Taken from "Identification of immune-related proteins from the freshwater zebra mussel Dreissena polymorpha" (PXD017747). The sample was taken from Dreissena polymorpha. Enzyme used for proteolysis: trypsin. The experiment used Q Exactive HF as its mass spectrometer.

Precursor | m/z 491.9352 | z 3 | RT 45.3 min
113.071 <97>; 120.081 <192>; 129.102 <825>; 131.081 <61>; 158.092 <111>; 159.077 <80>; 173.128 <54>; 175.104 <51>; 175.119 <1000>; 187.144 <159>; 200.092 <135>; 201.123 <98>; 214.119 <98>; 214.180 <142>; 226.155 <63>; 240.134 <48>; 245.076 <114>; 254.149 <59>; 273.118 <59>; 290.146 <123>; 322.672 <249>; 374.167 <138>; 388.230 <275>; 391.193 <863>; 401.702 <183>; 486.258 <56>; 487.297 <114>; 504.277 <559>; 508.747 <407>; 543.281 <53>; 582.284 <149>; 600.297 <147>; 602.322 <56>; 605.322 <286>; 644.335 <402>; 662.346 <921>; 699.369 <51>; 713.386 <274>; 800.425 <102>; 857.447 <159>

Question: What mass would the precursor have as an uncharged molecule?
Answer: A neutral mass of 1472.784 Da follows from (m/z − 1.00728) × 3.

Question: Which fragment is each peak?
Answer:
| m/z | ion |
|---|---|
| 175.119 | y1 |
| 290.146 | y2 |
| 391.193 | y3 |
| 504.277 | y4 |
| 605.322 | y5 |
| 662.346 | y6 |
| 486.258 | b4 |
| 713.386 | b7 |
| 158.092 | y1-NH3 |
| 273.118 | y2-NH3 |
| 374.167 | y3-NH3 |
| 644.335 | y6-H2O |
| 322.672 | y6-H2O(2+) |
| 800.425 | y8-H2O |
| 857.447 | y9-H2O |
| 543.281 | y11-H2O(2+) |
| 131.081 | internal GT-CO |
| 159.077 | internal GT |
| 214.119 | internal GGV |
| 245.076 | internal ED |

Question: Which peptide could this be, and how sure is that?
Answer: IKEDLGGVGTITDR
Confidence: 95%

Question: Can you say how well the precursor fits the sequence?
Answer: The error is +0.2 ppm relative to the theoretical m/z of 491.9351.